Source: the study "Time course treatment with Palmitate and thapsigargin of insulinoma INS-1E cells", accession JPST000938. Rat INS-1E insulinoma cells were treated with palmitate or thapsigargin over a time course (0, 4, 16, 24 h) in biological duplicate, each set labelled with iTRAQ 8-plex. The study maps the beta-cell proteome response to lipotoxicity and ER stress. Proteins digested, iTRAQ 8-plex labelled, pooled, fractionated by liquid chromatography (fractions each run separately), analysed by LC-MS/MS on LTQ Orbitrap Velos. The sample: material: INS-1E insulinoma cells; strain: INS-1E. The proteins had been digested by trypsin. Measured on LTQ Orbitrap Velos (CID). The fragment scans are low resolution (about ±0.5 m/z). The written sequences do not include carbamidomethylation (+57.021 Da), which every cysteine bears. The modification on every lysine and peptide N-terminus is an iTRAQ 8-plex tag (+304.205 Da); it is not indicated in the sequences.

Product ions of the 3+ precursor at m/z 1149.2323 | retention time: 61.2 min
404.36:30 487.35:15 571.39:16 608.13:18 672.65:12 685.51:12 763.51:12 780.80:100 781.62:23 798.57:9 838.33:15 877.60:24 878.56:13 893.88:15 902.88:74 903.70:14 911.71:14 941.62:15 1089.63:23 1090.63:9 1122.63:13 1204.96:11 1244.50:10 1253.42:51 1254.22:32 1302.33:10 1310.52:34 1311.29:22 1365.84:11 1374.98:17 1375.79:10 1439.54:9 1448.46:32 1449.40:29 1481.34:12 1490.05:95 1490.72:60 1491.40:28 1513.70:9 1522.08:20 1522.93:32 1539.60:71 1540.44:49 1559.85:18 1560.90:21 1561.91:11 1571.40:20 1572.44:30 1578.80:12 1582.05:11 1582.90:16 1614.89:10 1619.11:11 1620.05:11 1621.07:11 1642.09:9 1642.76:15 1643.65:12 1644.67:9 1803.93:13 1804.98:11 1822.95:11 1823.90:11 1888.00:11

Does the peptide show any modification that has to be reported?
Yes - oxidation on M2.

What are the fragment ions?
{"b1": 404.36, "y5": 571.39, "y10^2": 608.13, "y11^2": 672.65, "y6": 685.51, "y13^2": 780.80, "y7": 798.57, "y14^2": 838.33, "y15^2": 902.88, "y8": 911.71, "b5": 941.62, "y20^2": 1204.96, "y21^2": 1253.42, "y22^2": 1310.52, "y23-H2O^2": 1365.84, "y23^2": 1374.98, "y24^2": 1448.46, "y25^2": 1522.08, "y13": 1559.85, "y13 isotope": 1560.90, "b11": 1642.76, "b11 isotope": 1643.65, "y15": 1803.93, "y15 isotope": 1804.98}

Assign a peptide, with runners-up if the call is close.
VM(ox)FENPDFQVDEDSEEFRLLNPLVSR
Match probability: 0.99

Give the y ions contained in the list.
y5, y6, y7, y8, y10, y11, y13, y14, y15, y20, y21, y22, y23, y24 and y25.

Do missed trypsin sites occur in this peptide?
No cut occurred after R18, so the count is 1.

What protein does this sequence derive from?
Nucleolar protein 10 (Nol10, Q66H99, Rattus norvegicus), residues 487 to 512.

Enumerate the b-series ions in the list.
b1, b5 and b11.